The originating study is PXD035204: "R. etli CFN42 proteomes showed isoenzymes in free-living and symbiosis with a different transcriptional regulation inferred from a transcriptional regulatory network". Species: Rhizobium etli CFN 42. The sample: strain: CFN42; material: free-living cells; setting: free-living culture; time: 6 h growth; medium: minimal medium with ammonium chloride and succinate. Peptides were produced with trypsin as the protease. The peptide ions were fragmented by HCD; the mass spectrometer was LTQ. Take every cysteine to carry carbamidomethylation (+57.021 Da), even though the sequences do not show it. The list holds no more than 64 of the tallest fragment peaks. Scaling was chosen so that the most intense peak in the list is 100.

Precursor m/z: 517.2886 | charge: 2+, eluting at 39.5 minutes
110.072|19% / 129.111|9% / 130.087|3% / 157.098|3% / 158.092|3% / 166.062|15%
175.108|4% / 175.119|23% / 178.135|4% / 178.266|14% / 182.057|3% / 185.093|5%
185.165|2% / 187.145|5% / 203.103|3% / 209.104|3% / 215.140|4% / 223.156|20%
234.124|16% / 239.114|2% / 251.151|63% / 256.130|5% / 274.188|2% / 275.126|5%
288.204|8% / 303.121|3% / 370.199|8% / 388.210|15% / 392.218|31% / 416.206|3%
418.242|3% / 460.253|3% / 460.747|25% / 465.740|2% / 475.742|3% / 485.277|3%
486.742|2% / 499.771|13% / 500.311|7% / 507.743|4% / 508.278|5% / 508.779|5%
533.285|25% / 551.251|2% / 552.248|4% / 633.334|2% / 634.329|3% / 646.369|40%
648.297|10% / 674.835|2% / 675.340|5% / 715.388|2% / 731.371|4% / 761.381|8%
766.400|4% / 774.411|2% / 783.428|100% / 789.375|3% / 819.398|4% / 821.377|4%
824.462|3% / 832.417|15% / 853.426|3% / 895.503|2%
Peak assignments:
175.119  y1
533.285  y4
646.369  y5
783.428  y6
392.218  y6++
460.747  y7++
251.151  b2
388.210  b3
158.092  y1-NH3
766.400  y6-NH3
370.199  b3-H2O
223.156  a2
508.779  precursor-NH3++
275.126  internal-HH
110.072  immonium H
Best candidate: LHHIATWR
Certainty: confident, 99%
Chemical formula: C48H72N16O10
Monoisotopic mass: 1032.5617 Da
Precursor mass error: +0.9 ppm
Bonds covered: 5 of 7
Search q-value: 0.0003
From protein: Orotate phosphoribosyltransferase (pyrE, Q2KCZ1)
Location: 180-187
Residues the ladder does not order: A5-W7